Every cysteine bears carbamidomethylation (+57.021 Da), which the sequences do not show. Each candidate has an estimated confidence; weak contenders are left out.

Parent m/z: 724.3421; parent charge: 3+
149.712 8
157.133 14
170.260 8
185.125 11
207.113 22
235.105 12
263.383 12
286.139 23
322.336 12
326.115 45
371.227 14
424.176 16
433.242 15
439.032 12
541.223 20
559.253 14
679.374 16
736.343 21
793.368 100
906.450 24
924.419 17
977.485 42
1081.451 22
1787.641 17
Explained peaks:
207.113	a2
235.105	b2
433.242	y4
736.343	y7
793.368	y8
906.450	y9
977.485	y10
1081.451	b10
Proposed peptide: SFCSM[Oxidation]AGPNLIAIGSSESAQK
Estimated probability: 90%
Elemental formula: C90H147N25O33S2; Matched intensity: 50%; Backbone bonds with an ion: 7 of 20; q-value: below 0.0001; Source protein: N(G),N(G)-dimethylarginine dimethylaminohydrolase 1 (Ddah1, Q9CWS0); Position in protein: 176-196

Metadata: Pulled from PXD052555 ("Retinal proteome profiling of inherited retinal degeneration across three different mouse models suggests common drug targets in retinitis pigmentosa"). The sample under study is from Mus musculus. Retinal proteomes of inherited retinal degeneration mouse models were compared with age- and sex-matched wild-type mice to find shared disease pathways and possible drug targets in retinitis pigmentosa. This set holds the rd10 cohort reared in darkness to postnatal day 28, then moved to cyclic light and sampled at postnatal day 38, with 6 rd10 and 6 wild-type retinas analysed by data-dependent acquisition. The sample: material: retina; genotype: Pde6b rd10 homozygous; health: retinitis pigmentosa model; time: postnatal day 38; setting: dark rearing to postnatal day 28, then cyclic light rearing for 9 days; sex: female. Proteolysis: trypsin. Which instrument and fragmentation? Q Exactive and HCD.